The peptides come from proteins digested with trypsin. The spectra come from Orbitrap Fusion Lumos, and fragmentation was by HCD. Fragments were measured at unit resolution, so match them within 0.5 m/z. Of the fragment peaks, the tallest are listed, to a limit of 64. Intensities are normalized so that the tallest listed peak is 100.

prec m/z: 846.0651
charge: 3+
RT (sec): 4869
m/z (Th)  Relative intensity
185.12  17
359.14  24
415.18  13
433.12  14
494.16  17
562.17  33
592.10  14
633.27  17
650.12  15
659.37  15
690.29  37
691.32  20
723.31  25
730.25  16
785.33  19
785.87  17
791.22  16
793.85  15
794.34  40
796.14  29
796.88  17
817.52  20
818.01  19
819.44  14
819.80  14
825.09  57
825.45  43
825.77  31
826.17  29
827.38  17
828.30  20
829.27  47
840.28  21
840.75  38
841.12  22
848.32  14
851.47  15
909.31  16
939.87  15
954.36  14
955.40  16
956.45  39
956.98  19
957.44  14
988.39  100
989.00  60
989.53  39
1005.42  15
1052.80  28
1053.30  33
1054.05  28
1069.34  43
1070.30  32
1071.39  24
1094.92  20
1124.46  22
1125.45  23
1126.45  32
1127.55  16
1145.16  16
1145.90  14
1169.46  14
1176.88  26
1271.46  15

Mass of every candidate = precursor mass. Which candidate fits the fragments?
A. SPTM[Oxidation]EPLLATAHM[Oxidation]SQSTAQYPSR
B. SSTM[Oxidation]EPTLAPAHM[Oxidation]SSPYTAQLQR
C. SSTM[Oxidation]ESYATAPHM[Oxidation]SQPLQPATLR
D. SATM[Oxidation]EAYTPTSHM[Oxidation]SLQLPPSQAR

A, sequence SPTM[Oxidation]EPLLATAHM[Oxidation]SQSTAQYPSR. Series b and y, matched ions: 18 for A, 2 for B, 1 for C and 5 for D.

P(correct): 99%
Ion assignments: {"988.39": "y18(2+)", "956.45": "b9", "562.17": "b5", "1126.45": "y20(2+)", "1052.80": "y19(2+)", "1176.88": "y21(2+)", "359.14": "y3", "1124.46": "y10", "840.28": "precursor-18(3+)", "633.27": "b12(2+) or y5-17", "494.16": "y13(3+)", "185.12": "b2", "909.31": "y8", "791.22": "y14(2+)", "1271.46": "y11", "650.12": "y5", "939.87": "y17(2+)", "659.37": "b6", "433.12": "b4", "415.18": "b4-18"}